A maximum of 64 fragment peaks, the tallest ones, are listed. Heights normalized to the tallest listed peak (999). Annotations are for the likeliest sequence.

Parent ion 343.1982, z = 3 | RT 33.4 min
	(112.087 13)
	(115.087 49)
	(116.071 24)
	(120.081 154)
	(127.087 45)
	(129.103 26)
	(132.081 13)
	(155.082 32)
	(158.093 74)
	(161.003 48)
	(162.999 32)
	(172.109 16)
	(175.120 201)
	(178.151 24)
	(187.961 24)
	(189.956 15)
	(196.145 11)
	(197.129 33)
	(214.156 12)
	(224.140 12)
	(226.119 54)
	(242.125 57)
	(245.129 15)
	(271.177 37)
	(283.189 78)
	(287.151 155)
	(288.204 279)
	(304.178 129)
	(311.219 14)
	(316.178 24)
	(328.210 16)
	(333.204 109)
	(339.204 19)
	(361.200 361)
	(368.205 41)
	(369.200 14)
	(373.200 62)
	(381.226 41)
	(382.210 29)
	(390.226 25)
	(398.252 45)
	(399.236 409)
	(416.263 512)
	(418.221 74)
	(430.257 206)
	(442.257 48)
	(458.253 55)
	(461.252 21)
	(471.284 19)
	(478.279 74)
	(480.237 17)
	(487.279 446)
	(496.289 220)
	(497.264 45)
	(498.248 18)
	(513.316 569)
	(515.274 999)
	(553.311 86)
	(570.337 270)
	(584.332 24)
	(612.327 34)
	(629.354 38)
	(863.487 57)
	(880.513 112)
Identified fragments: immonium R-17 112.087 | immonium F 120.081 | internal GP-28 127.087 | internal GP 155.082 | y1-17 158.093 | y1 175.120 | internal PQ 226.119 | y2-17 271.177 | b2-17 287.151 | y2 288.204 | b2 304.178 | a3 333.204 | internal PQL 339.204 | b3 361.200 | internal RGPG 368.205 | y3-18 398.252 | y3-17 399.236 | y3 416.263 | a4 430.257 | b4 458.253 | a5 487.279 | y4-17 496.289 | b5-18 497.264 | b5-17 498.248 | y4 513.316 | b5 515.274 | y5-17 553.311 | y5 570.337 | a6 584.332 | b6 612.327 | y8-17 863.487 | y8 880.513
Proposed peptide: FRGPGPQLR [99%]
Mods: none
Precursor mass error: +0.5 ppm
Explained intensity: 85%
Bonds covered: 8 of 8
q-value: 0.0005
Protein: Chromogranin-A (CHGA, P10645)
Position in protein: 383-391
Observed mass: 1026.573 Da

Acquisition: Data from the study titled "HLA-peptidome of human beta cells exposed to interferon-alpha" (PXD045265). The biological material was derived from Homo sapiens. Experimental condition: strain: ECN90 beta-cell line; material: pancreatic beta cells; treatment: interferon-alpha; fraction: odd HPLC fractions pool. No digest: the peptides were measured without adding a protease. Run on Q Exactive HF.